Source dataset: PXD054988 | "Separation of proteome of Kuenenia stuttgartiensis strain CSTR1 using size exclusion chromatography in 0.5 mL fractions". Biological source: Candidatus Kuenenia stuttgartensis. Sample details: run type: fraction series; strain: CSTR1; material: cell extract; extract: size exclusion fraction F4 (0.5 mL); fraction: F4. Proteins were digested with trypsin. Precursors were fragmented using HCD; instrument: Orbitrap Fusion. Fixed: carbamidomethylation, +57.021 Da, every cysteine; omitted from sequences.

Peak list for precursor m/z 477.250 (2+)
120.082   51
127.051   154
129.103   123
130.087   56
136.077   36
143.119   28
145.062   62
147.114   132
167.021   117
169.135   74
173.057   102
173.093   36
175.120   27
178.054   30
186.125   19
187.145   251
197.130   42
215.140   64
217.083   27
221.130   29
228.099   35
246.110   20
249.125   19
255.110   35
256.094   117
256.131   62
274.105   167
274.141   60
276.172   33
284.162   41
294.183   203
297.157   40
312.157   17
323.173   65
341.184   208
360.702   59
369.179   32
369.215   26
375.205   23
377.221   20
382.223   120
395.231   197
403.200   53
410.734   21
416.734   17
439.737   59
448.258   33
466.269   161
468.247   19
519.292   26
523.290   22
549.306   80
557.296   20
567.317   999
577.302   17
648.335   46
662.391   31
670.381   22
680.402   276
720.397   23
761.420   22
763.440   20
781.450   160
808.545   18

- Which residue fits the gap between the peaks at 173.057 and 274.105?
  The match is threonine (T): gap 101.048, residue mass 101.048.

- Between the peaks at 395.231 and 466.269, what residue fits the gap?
  The observed gap, 71.038, agrees with the residue mass of alanine (A), 71.037.

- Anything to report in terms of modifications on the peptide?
  No modification to report.

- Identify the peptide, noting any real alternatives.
  GDTITATFK
Confidence in the match: secure, 99%

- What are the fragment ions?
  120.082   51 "Imm-F"
127.051   154 "n/a"
129.103   123 "y1-H2O"
130.087   56 "y1-NH3"
136.077   36 "n/a"
143.119   28 "n/a"
145.062   62 "a2"
147.114   132 "y1"
167.021   117 "n/a"
169.135   74 "n/a"
173.057   102 "b2"
173.093   36 "int. TA"
175.120   27 "n/a"
178.054   30 "n/a"
186.125   19 "n/a"
187.145   251 "int. TI-CO"
197.130   42 "int. TI-H2O"
215.140   64 "int. TI"
217.083   27 "int. DT"
221.130   29 "int. TF-CO"
228.099   35 "n/a"
246.110   20 "a3"
249.125   19 "int. TF"
255.110   35 "n/a"
256.094   117 "b3-H2O"
256.131   62 "int. TAT-H2O"
274.105   167 "b3"
274.141   60 "int. TAT"
276.172   33 "y2-H2O"
284.162   41 "y5++"
294.183   203 "y2"
297.157   40 "n/a"
312.157   17 "n/a"
323.173   65 "n/a"
341.184   208 "n/a"
360.702   59 "n/a"
369.179   32 "b4-H2O"
369.215   26 "n/a"
375.205   23 "n/a"
377.221   20 "y3-H2O"
382.223   120 "y7-H2O++"
395.231   197 "y3"
403.200   53 "n/a"
410.734   21 "n/a"
416.734   17 "n/a"
439.737   59 "y8-H2O++"
448.258   33 "y4-H2O"
466.269   161 "y4"
468.247   19 "p-H2O++"
519.292   26 "n/a"
523.290   22 "n/a"
549.306   80 "y5-H2O"
557.296   20 "n/a"
567.317   999 "y5"
577.302   17 "n/a"
648.335   46 "n/a"
662.391   31 "y6-H2O"
670.381   22 "n/a"
680.402   276 "y6"
720.397   23 "n/a"
761.420   22 "n/a"
763.440   20 "y7-H2O"
781.450   160 "y7"
808.545   18 "n/a"